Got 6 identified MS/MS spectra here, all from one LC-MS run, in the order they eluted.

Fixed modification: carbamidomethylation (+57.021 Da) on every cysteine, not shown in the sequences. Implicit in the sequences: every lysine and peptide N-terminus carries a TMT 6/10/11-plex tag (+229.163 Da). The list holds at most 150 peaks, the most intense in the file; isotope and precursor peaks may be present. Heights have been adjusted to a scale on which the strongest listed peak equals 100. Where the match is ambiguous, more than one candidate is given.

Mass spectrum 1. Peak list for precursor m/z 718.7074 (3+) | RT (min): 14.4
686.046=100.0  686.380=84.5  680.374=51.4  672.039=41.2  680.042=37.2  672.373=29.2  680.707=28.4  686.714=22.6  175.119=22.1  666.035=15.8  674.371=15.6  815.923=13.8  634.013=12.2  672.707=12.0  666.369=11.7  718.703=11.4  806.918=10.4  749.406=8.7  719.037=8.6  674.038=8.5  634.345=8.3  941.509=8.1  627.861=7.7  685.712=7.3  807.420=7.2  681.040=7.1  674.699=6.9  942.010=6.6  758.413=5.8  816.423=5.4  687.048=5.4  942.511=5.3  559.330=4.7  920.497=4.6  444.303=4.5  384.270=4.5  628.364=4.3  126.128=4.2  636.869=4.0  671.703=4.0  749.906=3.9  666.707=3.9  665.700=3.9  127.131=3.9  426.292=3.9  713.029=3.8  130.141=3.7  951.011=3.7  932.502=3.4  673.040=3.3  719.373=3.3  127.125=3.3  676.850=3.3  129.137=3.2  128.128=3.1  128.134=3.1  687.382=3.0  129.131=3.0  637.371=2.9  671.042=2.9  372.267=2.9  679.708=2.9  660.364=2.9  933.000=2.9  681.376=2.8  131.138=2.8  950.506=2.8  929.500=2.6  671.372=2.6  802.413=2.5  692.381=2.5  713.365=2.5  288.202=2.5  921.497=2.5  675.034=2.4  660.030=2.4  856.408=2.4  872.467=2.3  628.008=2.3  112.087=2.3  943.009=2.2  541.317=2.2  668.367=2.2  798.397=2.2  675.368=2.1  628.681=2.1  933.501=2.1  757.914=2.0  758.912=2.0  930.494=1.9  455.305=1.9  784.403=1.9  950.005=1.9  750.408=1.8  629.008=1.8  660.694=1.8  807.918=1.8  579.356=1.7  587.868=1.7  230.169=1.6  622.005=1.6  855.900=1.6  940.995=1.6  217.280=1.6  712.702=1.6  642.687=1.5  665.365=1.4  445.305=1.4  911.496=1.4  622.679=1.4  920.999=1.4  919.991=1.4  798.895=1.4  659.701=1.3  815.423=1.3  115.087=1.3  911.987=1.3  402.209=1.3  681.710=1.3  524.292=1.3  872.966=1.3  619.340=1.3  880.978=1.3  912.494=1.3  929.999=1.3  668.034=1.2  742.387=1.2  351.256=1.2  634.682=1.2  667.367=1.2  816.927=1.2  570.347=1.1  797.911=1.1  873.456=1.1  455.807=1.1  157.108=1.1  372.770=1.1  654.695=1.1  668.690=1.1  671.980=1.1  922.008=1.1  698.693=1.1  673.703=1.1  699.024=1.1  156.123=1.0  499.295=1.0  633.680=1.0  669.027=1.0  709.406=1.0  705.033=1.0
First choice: KRPS[+79.9663]TEDQDDLRR (high) or KRPST[+79.9663]EDQDDLRR (very low)
Too few site-determining ions to place the modification firmly.
Intensity explained: 46% | Measured neutral mass: 2153.100 Da | Order not fixed by the main ion series: K1-R2, P3-E6, Q8-D9, L11-R12
Peak annotations for the leading candidate: 686.046 p-98^3+, 686.380 p-98^3+ iso1, 686.714 p-98^3+ iso2, 175.119 y1, 718.703 p^3+, 806.918 b10-98^2+, 749.406 b9-98^2+, 719.037 p^3+ iso1, 941.509 b12-98^2+, 627.861 b7-98^2+, 807.420 b10-98^2+ iso1, 942.010 b12-98^2+ iso1, 687.048 p-98^3+ iso3, 942.511 b12-98^2+ iso2, 559.330 y4, 444.303 y3, 628.364 b7-98^2+ iso1, 126.128 tag reporter, 749.906 b9-98^2+ iso1, 127.131 tag reporter, 426.292 y3-18, 713.029 p-17^3+, 130.141 tag reporter, 719.373 p^3+ iso2, 127.125 tag reporter, 676.850 b7^2+, 129.137 tag reporter, 128.128 tag reporter, 128.134 tag reporter, 129.131 tag reporter, 372.267 b2^2+, 131.138 tag reporter, 802.413 y6, 713.365 p-17^3+ iso1, 856.408 b10^2+ iso1, 112.087 imm(R-17), 943.009 b12-98^2+ iso3, 541.317 y4-18, 798.397 b9^2+, 455.305 b4-98^2+, 784.403 y6-18, 750.408 b9-98^2+ iso2, 807.918 b10-98^2+ iso2, 230.169 intact tag, 855.900 b10^2+, 712.702 p-18^3+, 445.305 y3 iso1, 798.895 b9^2+ iso1, 619.340 b6^2+, 570.347 b6-98^2+, 455.807 b4-98^2+ iso1, 157.108 y1-18, 372.770 b2^2+ iso1

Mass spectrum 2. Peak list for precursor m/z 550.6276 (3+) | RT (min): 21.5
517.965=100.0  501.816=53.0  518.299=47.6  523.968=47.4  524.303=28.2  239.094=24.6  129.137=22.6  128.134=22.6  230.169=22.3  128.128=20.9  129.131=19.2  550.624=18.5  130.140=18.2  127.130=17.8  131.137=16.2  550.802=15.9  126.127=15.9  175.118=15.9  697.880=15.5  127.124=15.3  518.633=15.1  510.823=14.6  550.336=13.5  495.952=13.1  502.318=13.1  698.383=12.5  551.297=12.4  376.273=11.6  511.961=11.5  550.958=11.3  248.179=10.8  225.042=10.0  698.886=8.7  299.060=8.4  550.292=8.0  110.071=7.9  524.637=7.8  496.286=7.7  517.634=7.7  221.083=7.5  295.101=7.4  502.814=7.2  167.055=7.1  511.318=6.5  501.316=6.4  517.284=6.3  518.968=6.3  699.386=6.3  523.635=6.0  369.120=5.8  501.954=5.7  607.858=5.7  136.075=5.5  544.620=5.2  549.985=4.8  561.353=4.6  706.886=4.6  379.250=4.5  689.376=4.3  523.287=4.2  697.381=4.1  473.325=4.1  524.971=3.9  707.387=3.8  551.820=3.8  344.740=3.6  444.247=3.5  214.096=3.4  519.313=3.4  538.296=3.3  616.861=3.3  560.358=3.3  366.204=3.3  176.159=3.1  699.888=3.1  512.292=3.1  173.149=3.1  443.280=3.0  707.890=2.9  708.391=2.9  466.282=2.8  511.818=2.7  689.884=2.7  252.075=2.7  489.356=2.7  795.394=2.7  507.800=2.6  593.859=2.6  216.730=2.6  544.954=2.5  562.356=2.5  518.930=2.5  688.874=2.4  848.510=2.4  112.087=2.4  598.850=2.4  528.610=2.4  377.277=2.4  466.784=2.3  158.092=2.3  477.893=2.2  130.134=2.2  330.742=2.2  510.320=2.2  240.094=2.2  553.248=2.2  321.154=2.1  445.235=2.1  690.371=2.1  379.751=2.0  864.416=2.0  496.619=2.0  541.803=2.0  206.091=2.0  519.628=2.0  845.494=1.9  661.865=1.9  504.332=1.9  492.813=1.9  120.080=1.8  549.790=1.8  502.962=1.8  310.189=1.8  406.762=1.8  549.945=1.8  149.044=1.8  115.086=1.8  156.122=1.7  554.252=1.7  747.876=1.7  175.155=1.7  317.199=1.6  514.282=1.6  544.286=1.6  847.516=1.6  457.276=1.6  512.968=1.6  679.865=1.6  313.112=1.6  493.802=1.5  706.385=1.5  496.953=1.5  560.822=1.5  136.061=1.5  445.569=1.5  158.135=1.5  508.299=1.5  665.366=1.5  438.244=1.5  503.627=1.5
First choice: TKS[+79.9663]QESLYR (high)
Intensity explained: 43% | Measured neutral mass: 1648.861 Da | Order not fixed by the main ion series: T1-K2, Q4-E5, S6-Y8
Peak annotations: 517.965 p-98^3+, 518.299 p-98^3+ iso1, 129.137 tag reporter, 128.134 tag reporter, 230.169 intact tag, 128.128 tag reporter, 129.131 tag reporter, 550.624 p^3+, 130.140 tag reporter, 127.130 tag reporter, 131.137 tag reporter, 126.127 tag reporter, 175.118 y1, 127.124 tag reporter, 518.633 p-98^3+ iso2, 551.297 p^3+ iso2, 550.958 p^3+ iso1, 518.968 p-98^3+ iso3, 607.858 b7-98^2+, 136.075 imm(Y), 544.620 p-18^3+, 379.250 b3-98^2+, 344.740 b2^2+, 538.296 y4, 443.280 b4-98^2+, 795.394 y6, 507.800 b5-98^2+, 544.954 p-18^3+ iso1, 112.087 imm(R-17), 158.092 y1-17, 130.134 tag reporter, 321.154 y2-17, 379.751 b3-98^2+ iso1, 864.416 y7-98, 508.299 b5-98^2+ iso1

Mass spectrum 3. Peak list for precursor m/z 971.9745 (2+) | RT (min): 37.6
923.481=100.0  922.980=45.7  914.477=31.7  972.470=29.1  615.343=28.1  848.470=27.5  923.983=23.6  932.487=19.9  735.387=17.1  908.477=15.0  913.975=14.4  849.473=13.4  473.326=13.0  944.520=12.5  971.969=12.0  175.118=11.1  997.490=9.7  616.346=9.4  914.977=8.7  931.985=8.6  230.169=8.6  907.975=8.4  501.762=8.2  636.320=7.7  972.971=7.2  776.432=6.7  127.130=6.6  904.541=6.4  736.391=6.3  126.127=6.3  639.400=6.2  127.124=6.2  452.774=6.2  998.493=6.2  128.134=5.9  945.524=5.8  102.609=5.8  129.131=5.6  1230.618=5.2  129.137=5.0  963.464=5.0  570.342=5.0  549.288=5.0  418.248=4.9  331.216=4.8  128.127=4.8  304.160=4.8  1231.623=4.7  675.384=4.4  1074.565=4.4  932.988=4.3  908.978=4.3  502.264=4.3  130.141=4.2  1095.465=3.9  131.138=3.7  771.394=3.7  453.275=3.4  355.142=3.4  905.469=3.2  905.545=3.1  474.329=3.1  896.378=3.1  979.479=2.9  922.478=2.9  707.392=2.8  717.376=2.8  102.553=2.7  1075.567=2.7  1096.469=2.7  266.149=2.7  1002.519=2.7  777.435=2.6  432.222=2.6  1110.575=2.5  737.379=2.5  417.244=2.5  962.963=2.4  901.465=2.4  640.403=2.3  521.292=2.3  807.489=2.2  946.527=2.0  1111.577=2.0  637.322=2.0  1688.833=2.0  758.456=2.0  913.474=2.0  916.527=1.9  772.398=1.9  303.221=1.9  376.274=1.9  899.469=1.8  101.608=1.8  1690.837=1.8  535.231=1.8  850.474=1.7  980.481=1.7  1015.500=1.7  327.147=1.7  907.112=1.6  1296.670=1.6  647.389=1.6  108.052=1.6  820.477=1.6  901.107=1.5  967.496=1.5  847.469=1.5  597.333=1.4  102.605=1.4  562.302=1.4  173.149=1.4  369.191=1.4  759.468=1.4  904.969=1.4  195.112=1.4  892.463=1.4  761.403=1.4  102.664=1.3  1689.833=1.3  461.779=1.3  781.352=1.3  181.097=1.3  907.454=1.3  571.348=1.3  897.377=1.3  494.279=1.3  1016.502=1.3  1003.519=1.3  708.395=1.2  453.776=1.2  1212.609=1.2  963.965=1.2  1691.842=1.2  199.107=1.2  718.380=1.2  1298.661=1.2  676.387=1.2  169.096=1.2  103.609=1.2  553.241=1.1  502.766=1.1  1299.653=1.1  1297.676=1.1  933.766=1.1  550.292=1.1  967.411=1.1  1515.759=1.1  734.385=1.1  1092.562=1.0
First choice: TSMSVIPESS[+79.9663]PTLER (high) or TSMSVIPES[+79.9663]SPTLER (very low)
Too few site-determining ions to place the modification firmly.
Intensity explained: 56% | Measured neutral mass: 1941.934 Da | Order not fixed by the main ion series: P7-E8, S9-S10, P11-T12
Peak annotations for the leading candidate: 923.481 p-98^2+ iso1, 922.980 p-98^2+, 615.343 y5, 848.470 b6, 923.983 p-98^2+ iso2, 735.387 b5, 849.473 b6 iso1, 971.969 p^2+, 175.118 y1, 997.490 y9-98, 616.346 y5 iso1, 230.169 intact tag, 636.320 b4, 127.130 tag reporter, 736.391 b5 iso1, 126.127 tag reporter, 127.124 tag reporter, 998.493 y9-98 iso1, 128.134 tag reporter, 129.131 tag reporter, 1230.618 b10-98, 129.137 tag reporter, 963.464 p-17^2+, 549.288 b3, 418.248 b2, 331.216 b1, 128.127 tag reporter, 304.160 y2, 1231.623 b10-98 iso1, 1074.565 b8, 130.141 tag reporter, 1095.465 y9, 131.138 tag reporter, 771.394 y7-98, 707.392 a5, 717.376 b5-18, 1075.567 b8 iso1, 1096.469 y9 iso1, 1110.575 y10-98, 417.244 y3, 962.963 p-18^2+, 521.292 a3, 1111.577 y10-98 iso1, 637.322 b4 iso1, 772.398 y7-98 iso1, 303.221 a1, 850.474 b6 iso2, 1296.670 y12-98, 820.477 a6, 597.333 y5-18, 708.395 a5 iso1, 963.965 p-17^2+ iso1, 718.380 b5-18 iso1, 1297.676 y12-98 iso1, 550.292 b3 iso1

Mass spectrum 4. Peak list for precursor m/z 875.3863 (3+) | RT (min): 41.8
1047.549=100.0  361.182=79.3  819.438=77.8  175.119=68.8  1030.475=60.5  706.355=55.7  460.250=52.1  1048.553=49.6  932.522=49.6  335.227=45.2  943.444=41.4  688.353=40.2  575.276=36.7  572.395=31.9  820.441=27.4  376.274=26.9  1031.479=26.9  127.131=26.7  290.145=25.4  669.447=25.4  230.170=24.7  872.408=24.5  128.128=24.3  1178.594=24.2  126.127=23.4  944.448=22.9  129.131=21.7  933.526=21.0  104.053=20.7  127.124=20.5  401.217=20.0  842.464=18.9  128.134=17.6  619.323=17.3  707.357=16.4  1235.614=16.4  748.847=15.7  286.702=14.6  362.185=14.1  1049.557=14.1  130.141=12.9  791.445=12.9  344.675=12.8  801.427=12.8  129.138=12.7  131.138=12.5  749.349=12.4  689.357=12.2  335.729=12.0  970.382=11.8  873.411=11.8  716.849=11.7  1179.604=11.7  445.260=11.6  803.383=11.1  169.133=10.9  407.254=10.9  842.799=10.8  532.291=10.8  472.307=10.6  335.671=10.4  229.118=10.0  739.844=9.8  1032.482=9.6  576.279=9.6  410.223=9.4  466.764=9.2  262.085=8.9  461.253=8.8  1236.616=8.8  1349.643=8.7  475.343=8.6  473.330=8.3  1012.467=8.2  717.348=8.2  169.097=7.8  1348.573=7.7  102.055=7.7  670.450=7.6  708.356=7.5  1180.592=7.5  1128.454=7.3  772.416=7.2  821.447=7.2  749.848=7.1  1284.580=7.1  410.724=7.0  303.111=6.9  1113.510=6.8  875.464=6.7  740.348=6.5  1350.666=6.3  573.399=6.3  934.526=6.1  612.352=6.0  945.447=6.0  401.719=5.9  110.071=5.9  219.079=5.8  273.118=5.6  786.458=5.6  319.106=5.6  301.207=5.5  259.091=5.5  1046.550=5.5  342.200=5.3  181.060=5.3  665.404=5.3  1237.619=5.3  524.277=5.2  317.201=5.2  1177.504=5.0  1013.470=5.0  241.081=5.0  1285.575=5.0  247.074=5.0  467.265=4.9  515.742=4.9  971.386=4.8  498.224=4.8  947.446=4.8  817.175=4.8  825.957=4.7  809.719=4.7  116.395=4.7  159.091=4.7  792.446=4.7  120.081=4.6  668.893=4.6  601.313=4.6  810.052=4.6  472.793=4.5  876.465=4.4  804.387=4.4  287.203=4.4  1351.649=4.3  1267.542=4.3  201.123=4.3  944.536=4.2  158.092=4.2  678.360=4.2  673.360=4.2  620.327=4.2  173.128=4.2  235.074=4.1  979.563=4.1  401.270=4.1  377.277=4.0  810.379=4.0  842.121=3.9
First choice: SQSSSLLDMGNM[+15.9949]SAS[+79.9663]DLDVADR (very high)
Intensity explained: 68% | Measured neutral mass: 2623.137 Da | Order not fixed by the main ion series: S13-A14, D16-L17
Peak annotations: 1047.549 b8, 361.182 y3, 819.438 b6, 175.119 y1, 1030.475 y10-98, 706.355 b5, 460.250 y4, 1048.553 b8 iso1, 932.522 b7, 943.444 y9-98, 575.276 y5, 820.441 b6 iso1, 1031.479 y10-98 iso1, 127.131 tag reporter, 290.145 y2, 230.170 intact tag, 872.408 y8-98, 128.128 tag reporter, 1178.594 b9, 126.127 tag reporter, 944.448 y9-98 iso1, 129.131 tag reporter, 933.526 b7 iso1, 104.053 imm(M), 127.124 tag reporter, 128.134 tag reporter, 619.323 b4, 707.357 b5 iso1, 1235.614 b10, 362.185 y3 iso1, 1049.557 b8 iso2, 130.141 tag reporter, 791.445 a6, 801.427 b6-18, 129.138 tag reporter, 131.138 tag reporter, 970.382 y8, 873.411 y8-98 iso1, 1179.604 b9 iso1, 445.260 b2, 803.383 y7, 532.291 b3, 229.118 internal LD, 1032.482 y10-98 iso2, 576.279 y5 iso1, 262.085 internal NM[+15.9949], 461.253 y4 iso1, 1236.616 b10 iso1, 1349.643 b11, 1348.573 y13-98, 708.356 b5 iso2, 1128.454 y10, 821.447 b6 iso2, 303.111 internal MGN, 934.526 b7 iso2, 945.447 y9-98 iso2, 219.079 internal DM-28, 273.118 y2-17, 319.106 internal GNM[+15.9949], 342.200 internal LLD, 1237.619 b10 iso2, 317.201 b1, 1177.504 y11-98, 247.074 internal DM, 515.742 y10-98^2+, 971.386 y8 iso1, 792.446 a6 iso1, 601.313 b4-18, 804.387 y7 iso1, 201.123 internal SL, 158.092 y1-17, 678.360 a5, 620.327 b4 iso1, 173.128 internal SL-28, 235.074 internal M[+15.9949]S

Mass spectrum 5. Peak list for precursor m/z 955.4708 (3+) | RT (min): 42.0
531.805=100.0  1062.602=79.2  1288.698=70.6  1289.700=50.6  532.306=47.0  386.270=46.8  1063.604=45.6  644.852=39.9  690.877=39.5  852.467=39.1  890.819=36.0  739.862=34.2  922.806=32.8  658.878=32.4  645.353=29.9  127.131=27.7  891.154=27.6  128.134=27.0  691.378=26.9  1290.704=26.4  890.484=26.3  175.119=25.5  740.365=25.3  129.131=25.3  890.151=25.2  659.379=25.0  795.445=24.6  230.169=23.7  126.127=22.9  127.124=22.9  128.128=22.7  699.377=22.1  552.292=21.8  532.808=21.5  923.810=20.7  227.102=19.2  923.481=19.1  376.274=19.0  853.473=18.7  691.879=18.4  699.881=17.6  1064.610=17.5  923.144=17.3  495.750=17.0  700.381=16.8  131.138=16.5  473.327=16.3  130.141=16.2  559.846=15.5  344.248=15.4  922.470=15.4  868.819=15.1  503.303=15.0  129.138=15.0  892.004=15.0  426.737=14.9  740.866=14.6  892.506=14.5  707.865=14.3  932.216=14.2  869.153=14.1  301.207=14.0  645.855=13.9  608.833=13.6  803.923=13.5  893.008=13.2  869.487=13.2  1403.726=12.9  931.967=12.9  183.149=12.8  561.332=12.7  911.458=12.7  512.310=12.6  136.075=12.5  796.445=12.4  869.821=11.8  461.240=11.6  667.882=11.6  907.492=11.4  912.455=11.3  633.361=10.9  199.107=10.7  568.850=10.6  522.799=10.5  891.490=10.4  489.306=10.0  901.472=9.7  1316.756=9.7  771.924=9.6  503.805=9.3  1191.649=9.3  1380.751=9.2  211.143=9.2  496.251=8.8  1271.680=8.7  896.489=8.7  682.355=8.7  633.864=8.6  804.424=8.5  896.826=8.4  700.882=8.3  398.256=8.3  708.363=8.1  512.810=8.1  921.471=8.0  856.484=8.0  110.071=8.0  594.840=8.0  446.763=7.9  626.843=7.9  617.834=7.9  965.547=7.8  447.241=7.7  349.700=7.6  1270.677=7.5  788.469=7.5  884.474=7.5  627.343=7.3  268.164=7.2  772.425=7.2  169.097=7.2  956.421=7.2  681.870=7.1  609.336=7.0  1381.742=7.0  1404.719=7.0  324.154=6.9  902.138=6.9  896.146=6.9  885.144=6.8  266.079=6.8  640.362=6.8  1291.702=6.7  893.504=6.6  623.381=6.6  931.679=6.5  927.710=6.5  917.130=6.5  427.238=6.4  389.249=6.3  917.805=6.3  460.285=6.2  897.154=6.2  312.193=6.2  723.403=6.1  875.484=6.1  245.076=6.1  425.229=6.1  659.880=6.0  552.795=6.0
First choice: RPAS[+79.9663]TVS[+79.9663]LLM[+15.9949]DPEPLGPHTATIR (very high)
Intensity explained: 58% | Measured neutral mass: 2863.391 Da | Order not fixed by the main ion series: P2-V6, S7-M10, T21-I22
Peak annotations: 531.805 y10^2+, 1062.602 y10, 1288.698 y12, 1289.700 y12 iso1, 532.306 y10^2+ iso1, 386.270 b1, 1063.604 y10 iso1, 644.852 y12^2+, 852.467 y8, 739.862 b11-98^2+, 922.806 p-98^3+, 645.353 y12^2+ iso1, 127.131 tag reporter, 128.134 tag reporter, 1290.704 y12 iso2, 175.119 y1, 740.365 b11-98^2+ iso1, 129.131 tag reporter, 795.445 y7, 230.169 intact tag, 126.127 tag reporter, 127.124 tag reporter, 128.128 tag reporter, 552.292 b8-98^2+, 532.808 y10^2+ iso2, 923.810 p-98^3+ iso3, 227.102 internal PE, 923.481 p-98^3+ iso2, 853.473 y8 iso1, 1064.610 y10 iso2, 923.144 p-98^3+ iso1, 495.750 b7-98^2+, 131.138 tag reporter, 130.141 tag reporter, 129.138 tag reporter, 426.737 y8^2+, 740.866 b11-98^2+ iso2, 645.855 y12^2+ iso2, 608.833 b9-98^2+, 1403.726 y13, 183.149 internal PL-28, 561.332 y5, 796.445 y7 iso1, 461.240 b6^2+, 199.107 internal PE-28, 522.799 y10-18^2+, 1191.649 y11, 211.143 internal PL, 496.251 b7-98^2+ iso1, 1271.680 y12-17, 682.355 b10-98^2+, 921.471 b6, 110.071 imm(H), 965.547 y9, 349.700 y6^2+, 1270.677 y12-18, 268.164 internal PLG, 169.097 internal PA, 609.336 b9-98^2+ iso1, 1404.719 y13 iso1, 324.154 internal PEP, 1291.702 y12 iso3, 623.381 b4-98, 427.238 y8^2+ iso1, 389.249 y3, 460.285 y4, 312.193 b4-98^2+, 552.795 b8-98^2+ iso1

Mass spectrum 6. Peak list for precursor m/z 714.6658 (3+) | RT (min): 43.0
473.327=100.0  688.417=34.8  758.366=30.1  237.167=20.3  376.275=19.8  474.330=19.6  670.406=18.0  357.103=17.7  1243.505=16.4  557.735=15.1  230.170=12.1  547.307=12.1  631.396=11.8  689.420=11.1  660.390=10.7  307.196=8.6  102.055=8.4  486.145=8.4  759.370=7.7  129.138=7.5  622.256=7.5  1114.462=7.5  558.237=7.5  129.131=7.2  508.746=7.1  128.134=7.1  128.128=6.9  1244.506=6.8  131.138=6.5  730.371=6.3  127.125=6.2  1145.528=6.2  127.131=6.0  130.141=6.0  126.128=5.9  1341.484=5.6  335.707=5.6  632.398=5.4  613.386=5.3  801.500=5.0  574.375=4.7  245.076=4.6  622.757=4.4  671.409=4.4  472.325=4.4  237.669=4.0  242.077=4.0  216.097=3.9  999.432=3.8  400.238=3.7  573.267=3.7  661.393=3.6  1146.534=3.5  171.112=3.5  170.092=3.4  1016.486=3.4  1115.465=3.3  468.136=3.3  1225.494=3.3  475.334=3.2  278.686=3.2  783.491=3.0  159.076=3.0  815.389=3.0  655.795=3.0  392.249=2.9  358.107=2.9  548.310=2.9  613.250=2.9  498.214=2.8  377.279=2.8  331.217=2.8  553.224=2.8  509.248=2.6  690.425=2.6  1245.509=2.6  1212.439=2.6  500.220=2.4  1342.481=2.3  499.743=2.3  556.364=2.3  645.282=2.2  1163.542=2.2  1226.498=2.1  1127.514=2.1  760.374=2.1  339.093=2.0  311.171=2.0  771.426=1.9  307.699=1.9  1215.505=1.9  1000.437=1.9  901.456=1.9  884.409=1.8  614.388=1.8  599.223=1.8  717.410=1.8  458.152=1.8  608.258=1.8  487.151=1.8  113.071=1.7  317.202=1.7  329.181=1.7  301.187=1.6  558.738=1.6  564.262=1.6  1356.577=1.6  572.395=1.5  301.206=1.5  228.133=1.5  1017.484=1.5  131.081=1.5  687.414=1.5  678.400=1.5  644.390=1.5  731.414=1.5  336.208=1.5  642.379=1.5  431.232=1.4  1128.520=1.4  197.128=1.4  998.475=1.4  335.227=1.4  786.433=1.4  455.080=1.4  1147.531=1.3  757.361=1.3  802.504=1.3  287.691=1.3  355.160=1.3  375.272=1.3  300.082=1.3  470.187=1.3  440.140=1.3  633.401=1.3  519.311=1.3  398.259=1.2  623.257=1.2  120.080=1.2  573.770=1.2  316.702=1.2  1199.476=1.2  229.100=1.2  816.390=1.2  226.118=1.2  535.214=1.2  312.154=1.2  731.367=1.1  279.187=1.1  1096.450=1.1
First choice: TS[+79.9663]FIGS[+79.9663]DDELGGTPK (high)
Intensity explained: 74% | Measured neutral mass: 2140.976 Da | Order not fixed by the main ion series: S6-D8
Peak annotations: 473.327 y2, 688.417 y5, 758.366 b4, 237.167 y2^2+, 376.275 y1, 474.330 y2 iso1, 670.406 y5-18, 1243.505 b9-98, 230.170 intact tag, 547.307 b3-98, 631.396 y4, 689.420 y5 iso1, 660.390 b4-98, 307.196 y4-18^2+, 102.055 imm(E), 759.370 b4 iso1, 129.138 tag reporter, 1114.462 b8-98, 129.131 tag reporter, 128.134 tag reporter, 128.128 tag reporter, 1244.506 b9-98 iso1, 131.138 tag reporter, 730.371 a4, 127.125 tag reporter, 127.131 tag reporter, 130.141 tag reporter, 126.128 tag reporter, 1341.484 b9, 335.707 y5-18^2+, 632.398 y4 iso1, 613.386 y4-18, 801.500 y6, 574.375 y3, 245.076 internal DE, 671.409 y5-18 iso1, 237.669 y2^2+ iso1, 216.097 internal GGT, 999.432 b7-98, 400.238 b2-98, 661.393 b4-98 iso1, 171.112 internal IG, 1115.465 b8-98 iso1, 475.334 y2 iso2, 278.686 y3-18^2+, 783.491 y6-18, 159.076 internal GT, 815.389 b5, 392.249 y6-18^2+, 548.310 b3-98 iso1, 498.214 b2, 377.279 y1 iso1, 331.217 b1, 690.425 y5 iso2, 1245.509 b9-98 iso2, 1212.439 b8, 1342.481 b9 iso1, 556.364 y3-18, 645.282 b3, 760.374 b4 iso2, 307.699 y4-18^2+ iso1, 1000.437 b7-98 iso1, 884.409 b6-98, 614.388 y4-18 iso1, 717.410 b5-98, 329.181 internal LGGT, 1356.577 b10-98, 228.133 internal LGG, 131.081 internal GT-28, 336.208 y5-18^2+ iso1, 455.080 internal GS[+79.9663]DD, 802.504 y6 iso1, 287.691 y3^2+, 633.401 y4 iso2, 120.080 imm(F), 816.390 b5 iso1, 279.187 y3-18^2+ iso1

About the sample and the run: Species: Danio rerio. Sample conditions: material: liver; extract: IMAC phosphopeptide enrichment; tmt mix: wild type and elovl6 knockout livers. Proteolytic enzyme: trypsin. Instrument = Q Exactive Plus; fragmentation = HCD.